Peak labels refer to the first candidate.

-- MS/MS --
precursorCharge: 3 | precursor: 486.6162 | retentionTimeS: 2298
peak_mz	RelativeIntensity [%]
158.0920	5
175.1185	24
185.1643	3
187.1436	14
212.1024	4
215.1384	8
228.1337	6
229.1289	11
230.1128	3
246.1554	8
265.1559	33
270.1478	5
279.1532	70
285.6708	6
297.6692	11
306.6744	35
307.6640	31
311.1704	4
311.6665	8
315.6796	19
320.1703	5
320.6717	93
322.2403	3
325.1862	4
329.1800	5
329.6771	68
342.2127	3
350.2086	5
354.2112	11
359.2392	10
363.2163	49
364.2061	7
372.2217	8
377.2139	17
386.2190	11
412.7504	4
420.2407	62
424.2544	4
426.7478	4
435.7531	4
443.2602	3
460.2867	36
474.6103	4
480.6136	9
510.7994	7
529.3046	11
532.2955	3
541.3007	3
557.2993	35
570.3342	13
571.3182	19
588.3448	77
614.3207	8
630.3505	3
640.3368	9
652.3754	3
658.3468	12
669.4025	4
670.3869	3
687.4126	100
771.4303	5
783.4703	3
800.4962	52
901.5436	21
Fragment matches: 158.09 (y1-NH3) | 175.12 (y1) | 187.14 (int. TL-CO) | 212.10 (int. QT-H2O) | 215.14 (int. TL) | 228.13 (int. VQ) | 229.13 (y2-NH3) | 230.11 (int. QT) | 246.16 (y2) | 270.15 (b2-H2O^2+) | 279.15 (b2^2+) | 285.67 (y5-H2O^2+) | 311.17 (int. VQT-H2O) | 320.67 (b3-H2O^2+) | 329.18 (int. VQT) | 329.68 (b3^2+) | 342.21 (y3-NH3) | 359.24 (y3) | 377.21 (b4-H2O^2+) | 386.22 (b4^2+) | 420.24 (b1) | 426.75 (b5-H2O^2+) | 435.75 (b5^2+) | 443.26 (y4-NH3) | 460.29 (y4) | 480.61 (parent-H2O^3+) | 510.80 (y9-H2O^2+) | 529.30 (a2) | 541.30 (b7-H2O^2+) | 557.30 (b2) | 570.33 (y5-H2O) | 571.32 (y5-NH3) | 588.34 (y5) | 630.35 (a3) | 640.34 (b3-H2O) | 658.35 (b3) | 669.40 (y6-H2O) | 670.39 (y6-NH3) | 687.41 (y6) | 771.43 (b4) | 783.47 (y7-NH3) | 800.50 (y7) | 901.54 (y8)
Possible peptides: {"(+304.21)-DHTLVQTIAR": 0.99}
PTMs: a TMTpro tag on the N-terminus; Formula: C57[13C]7H109N17[15N]2O19; Cleavages seen: 9 of 9; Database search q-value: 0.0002; Protein match: Ribosomal RNA processing protein 1 homolog B (RRP1B, Q14684); Taxon: Homo sapiens; Neutral mass: 1456.827 Da; Residues whose order the peaks leave open: none

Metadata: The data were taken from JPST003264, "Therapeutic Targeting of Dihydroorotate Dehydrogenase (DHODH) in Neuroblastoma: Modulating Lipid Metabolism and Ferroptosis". The sample derives from Homo sapiens. The proteins had been digested by trypsin. Spectra were recorded on Orbitrap Fusion Lumos using HCD fragmentation.